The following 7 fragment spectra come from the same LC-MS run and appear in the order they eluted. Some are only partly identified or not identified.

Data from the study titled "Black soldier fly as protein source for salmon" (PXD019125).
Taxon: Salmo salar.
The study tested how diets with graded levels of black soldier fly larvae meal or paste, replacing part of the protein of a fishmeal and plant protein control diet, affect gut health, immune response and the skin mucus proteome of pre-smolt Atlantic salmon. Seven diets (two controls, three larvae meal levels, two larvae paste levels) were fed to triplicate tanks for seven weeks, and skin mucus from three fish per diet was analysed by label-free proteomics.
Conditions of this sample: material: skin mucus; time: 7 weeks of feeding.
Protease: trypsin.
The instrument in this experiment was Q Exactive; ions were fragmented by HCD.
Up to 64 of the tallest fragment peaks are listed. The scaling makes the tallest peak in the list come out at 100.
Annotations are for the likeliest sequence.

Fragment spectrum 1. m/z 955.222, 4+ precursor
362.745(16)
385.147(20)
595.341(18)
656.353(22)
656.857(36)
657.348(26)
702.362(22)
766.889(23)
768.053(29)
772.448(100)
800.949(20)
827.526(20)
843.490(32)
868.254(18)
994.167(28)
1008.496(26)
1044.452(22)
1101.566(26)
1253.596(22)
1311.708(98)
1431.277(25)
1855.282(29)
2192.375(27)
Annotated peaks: 772.45 y7+, 843.49 y8+ +A, 1101.57 y10+ +EE, 1311.71 y12+ +PL, 656.35 y12++, 1253.60 b22++, 656.86 y12++ 13C
Candidates, best first: {"VDKSDYMVGSYGPRPAEYEFLTPLEEAPKGMLAR selected as M+1": "weak"}

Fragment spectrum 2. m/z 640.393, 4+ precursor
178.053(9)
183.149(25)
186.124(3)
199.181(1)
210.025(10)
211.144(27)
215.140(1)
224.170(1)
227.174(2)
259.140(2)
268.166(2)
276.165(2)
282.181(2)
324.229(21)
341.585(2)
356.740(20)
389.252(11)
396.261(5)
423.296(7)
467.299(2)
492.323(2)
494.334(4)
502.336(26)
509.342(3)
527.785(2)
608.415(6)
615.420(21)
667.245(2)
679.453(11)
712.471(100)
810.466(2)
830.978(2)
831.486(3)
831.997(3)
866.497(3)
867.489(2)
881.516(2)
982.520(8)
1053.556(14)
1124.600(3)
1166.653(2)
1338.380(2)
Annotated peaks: 276.17 y2+ +TR, 389.25 y3+ +I, 502.34 y4+ +I, 615.42 y5+ +L, 712.47 y6+ +P, 356.74 y6++, 186.12 b2+ +GK, 396.26 b4+ +PI, 509.34 b5+ +I, 608.42 b6+ +V, 679.45 b7+ +A, 830.98 b17++, 866.50 b18++ +A, 259.14 y2-NH3+, 492.32 b5-NH3+, 183.15 int PI-CO, 199.18 int II-CO, 211.14 int PI, 215.14 int TL, 227.17 int II, 268.17 int VAP, 282.18 int ALP, 324.23 int PII, 423.30 int PIIV, 467.30 int PGLKA, 494.33 int PIIVA, 831.49 b17++ 13C
Candidates, best first: {"GKPIIVAPGLKAETLGDALPLIITR selected as M+2": "very strong"}
Chemical formula: C118H206N30O32 | Explained intensity: 83% | Order taken from the database: G1-K2, P3-I4, P8-D17, T24-R25

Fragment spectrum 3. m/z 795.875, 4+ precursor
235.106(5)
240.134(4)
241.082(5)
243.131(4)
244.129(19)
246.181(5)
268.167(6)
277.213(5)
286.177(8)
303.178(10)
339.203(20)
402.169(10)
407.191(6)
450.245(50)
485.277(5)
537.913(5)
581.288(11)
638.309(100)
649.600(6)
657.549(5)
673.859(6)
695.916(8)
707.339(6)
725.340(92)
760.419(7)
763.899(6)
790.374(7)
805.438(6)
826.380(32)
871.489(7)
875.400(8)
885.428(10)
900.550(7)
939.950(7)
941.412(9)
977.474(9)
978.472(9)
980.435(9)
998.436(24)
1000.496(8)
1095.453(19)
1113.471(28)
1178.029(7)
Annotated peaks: 303.18 y2+ +QR, 450.25 y3+ +F, 581.29 y4+ +M, 638.31 y5+ +G, 725.34 y6+ +S, 826.38 y7+ +T, 941.41 y8+ +D, 998.44 y9+ +G, 1113.47 y10+ +D, 286.18 b3+ +AIT, 977.47 b17++, 980.44 y9-H2O+, 1095.45 y10-H2O+, 268.17 b3-H2O+, 339.20 b4-H2O+, 235.11 int AY, 244.13 int KD, 407.19 int KDY
Candidates, best first: {"AITAAYVKDYEKNLEEDIDGDTSGMFQR selected as M+1": "strong"}
Chemical formula: C137H211N35O50S | Explained intensity: 74% | Order taken from the database: A1-T3, A4-D17, Q27-R28

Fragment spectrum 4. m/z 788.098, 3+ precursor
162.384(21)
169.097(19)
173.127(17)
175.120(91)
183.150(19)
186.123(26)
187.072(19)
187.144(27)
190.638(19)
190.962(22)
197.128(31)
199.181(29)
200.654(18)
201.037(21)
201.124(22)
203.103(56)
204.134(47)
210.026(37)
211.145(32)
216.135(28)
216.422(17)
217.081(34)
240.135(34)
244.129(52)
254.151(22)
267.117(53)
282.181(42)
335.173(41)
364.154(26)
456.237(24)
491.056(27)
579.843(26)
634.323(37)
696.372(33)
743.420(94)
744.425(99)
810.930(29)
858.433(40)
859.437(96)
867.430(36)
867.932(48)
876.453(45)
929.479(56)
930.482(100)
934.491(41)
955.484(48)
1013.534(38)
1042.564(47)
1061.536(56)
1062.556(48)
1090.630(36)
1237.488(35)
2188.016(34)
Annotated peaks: 204.13 y2+ +GK, 335.17 y3+ +M, 634.32 y6+ +GEI, 876.45 y8+ +EL, 1061.54 y10+ +NA, 203.10 b2+ +TT, 186.12 y2-H2O+, 858.43 y8-H2O+, 859.44 y8-NH3+, 929.48 y9-H2O+, 930.48 y9-H2O+ 13C
Candidates, best first: {"TTLSKGELKDLLNAELGEIMGK selected as M+2": "strong"}
Chemical formula: C102H178N26O35S | Explained intensity: 29% | Order taken from the database: L3-L12, N13-A14, E15-L16, G17-I19, G21-K22

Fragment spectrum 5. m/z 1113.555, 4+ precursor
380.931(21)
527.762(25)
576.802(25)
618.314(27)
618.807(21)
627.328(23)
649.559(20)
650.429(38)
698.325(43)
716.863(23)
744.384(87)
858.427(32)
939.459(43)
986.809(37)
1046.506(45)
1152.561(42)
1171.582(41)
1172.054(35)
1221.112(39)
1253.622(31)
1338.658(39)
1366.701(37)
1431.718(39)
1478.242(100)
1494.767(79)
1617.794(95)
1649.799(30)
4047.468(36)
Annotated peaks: 744.38 y6+, 858.43 y7+ +N, 1431.72 y12+, 1617.79 y13+ +W, 1046.51 y17++, 1171.58 y19++ +HI, 1221.11 y20++ +V, 1649.80 y28++, 698.33 b6+, 939.46 b8+ +LQ, 1152.56 b10+ +NV, 576.80 b10++, 1253.62 b11+ +T, 627.33 b11++, 1366.70 b12+ +L, 1494.77 b13+ +Q, 618.31 b11-H2O++, 618.81 b11-NH3++
Candidates, best first: {"SRPQNDLQNVTLQPGDFVVHIIN(+0.98)MDWGMKEKNPINNMR selected as M+1": "weak", "SRPQNDLQNVTLQPGDFVVHIINMDWGMKEKNPINNMR selected as M+2": "very weak"}
A deamidated peptide is hard to tell from a heavier isotope of the unmodified one.

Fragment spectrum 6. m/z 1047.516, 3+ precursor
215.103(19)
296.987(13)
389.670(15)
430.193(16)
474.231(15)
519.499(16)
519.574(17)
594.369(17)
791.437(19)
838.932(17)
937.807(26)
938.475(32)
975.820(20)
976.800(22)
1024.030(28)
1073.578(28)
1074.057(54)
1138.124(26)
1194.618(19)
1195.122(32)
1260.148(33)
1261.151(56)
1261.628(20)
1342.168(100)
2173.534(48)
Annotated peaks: 791.44 y6+, 1024.03 y17++, 1073.58 y18++ +V, 1194.62 y20++ +NK, 1260.15 y21++ +M, 975.82 y25+++, 215.10 b2+ +DV, 1195.12 y20++ 13C
Candidates, best first: {"DVDGAYMNKVELEARVDSLQDEINFLR selected as M+1": "weak", "DVDGAYMN(+0.98)KVELEARVDSLQDEINFLR": "very weak"}
A deamidated peptide is hard to tell from a heavier isotope of the unmodified one.

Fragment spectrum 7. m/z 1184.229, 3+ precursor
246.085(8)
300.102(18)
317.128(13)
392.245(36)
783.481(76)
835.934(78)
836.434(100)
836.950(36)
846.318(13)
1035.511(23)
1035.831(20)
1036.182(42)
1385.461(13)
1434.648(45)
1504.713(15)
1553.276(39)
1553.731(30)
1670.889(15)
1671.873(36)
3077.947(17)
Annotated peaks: 783.48 y6+, 392.25 y6++, 835.93 y13++, 317.13 b3+ +QGM, 300.10 b3-NH3+, 836.43 y13++ 13C
Candidates, best first: {"QGMEPPTFTGWFQAWDPKMWETDPLERIR selected as M+1": "weak"}